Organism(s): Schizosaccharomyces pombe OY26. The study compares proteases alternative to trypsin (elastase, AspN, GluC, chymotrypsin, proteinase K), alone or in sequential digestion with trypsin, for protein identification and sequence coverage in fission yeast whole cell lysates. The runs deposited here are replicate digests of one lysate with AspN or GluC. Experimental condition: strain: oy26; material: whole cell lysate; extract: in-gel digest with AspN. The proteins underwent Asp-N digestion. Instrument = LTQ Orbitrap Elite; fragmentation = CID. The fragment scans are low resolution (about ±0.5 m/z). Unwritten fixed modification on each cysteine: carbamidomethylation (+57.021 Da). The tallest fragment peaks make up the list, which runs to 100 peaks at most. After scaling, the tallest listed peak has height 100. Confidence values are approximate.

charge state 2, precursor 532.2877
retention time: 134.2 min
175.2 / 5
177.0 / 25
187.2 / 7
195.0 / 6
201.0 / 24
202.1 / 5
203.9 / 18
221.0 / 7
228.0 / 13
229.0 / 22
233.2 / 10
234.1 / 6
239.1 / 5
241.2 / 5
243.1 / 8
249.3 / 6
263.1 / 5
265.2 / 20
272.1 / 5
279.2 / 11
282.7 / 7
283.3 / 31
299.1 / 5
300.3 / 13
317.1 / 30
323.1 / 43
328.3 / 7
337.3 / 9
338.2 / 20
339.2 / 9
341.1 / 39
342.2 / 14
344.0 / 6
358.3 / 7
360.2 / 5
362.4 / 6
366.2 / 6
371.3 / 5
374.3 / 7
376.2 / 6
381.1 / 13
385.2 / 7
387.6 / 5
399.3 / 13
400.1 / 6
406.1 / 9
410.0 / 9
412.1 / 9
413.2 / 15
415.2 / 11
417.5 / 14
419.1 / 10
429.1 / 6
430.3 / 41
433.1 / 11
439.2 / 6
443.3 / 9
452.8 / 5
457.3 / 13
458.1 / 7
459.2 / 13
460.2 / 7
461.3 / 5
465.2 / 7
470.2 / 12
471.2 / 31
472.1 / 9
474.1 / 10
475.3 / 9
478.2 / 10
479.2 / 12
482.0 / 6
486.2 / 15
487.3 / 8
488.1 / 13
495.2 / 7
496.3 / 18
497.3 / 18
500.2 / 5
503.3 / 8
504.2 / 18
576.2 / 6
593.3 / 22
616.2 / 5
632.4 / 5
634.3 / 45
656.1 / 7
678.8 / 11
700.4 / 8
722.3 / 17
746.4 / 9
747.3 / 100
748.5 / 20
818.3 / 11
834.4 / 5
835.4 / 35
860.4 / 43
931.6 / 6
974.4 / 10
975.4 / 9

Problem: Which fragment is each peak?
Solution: y2 = 203.9, y3 = 317.1, y4 = 430.3, y5 = 593.3, y6 = 722.3, y7 = 835.4, b2 = 229.0, b4 = 471.2, b5 = 634.3, b6 = 747.3, b7 = 860.4, b8 = 974.4, y3-18 = 299.1, y4-17 = 413.2, y5-17 = 576.2, y8-17 = 931.6, b5-18 = 616.2, a2 = 201.0, b4 13C = 472.1

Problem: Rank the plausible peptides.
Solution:
* DIIEYILNA - 99%

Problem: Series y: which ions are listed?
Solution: y2, y3, y4, y5, y6 and y7.

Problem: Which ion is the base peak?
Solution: The m/z 747.3 peak is b6, meaning the first 6 residues (DIIEYI), charge 1+.

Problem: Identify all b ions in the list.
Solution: b2, b4, b5, b6, b7 and b8.

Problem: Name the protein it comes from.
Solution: 26S proteasome regulatory subunit rpn2 (rpn2, O74762), residues 169 to 177.